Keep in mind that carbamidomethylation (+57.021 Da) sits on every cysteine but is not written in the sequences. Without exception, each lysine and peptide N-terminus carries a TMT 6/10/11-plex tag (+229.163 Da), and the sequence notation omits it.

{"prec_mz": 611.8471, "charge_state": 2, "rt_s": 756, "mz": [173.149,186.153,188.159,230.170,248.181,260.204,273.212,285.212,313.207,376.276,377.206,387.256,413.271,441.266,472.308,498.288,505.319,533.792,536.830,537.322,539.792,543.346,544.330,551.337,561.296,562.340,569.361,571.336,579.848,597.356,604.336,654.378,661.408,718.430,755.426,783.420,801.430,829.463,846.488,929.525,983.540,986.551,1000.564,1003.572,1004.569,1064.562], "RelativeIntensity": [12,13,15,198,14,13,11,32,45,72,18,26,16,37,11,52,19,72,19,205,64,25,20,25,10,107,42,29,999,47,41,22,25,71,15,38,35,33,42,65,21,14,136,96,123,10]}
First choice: M[Oxidation]QGVGEK (confidence 90%)
PTMs: oxidation on M1 | Bond coverage: 6 of 6 | From protein: Ubiquitin carboxyl-terminal hydrolase (Usp22, D3ZTX7) | Location: 188-194 | Protein's organism: Rattus norvegicus | Precursor neutral mass: 1221.680 Da
Fragment matches: y1 (376.276) | y2 (505.319) | y3 (562.340) | y4 (661.408) | y5 (718.430) | y6 (846.488) | b1 (377.206) | y3-H2O (544.330) | y6-NH3 (829.463) | b2-CH4SO (441.266) | b3-CH4SO (498.288) | b4-CH4SO (597.356) | b5-CH4SO (654.378) | b6-CH4SO (783.420) | prec-CH4SO++ (579.848) | cleaved tag (230.170)

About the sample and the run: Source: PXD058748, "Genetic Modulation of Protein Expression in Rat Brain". The sample under study is from Rattus norvegicus. Recorded for this sample: material: whole brain. Proteins were cut into peptides with trypsin. The mass spectrometer used was Orbitrap Fusion, with HCD as the fragmentation method.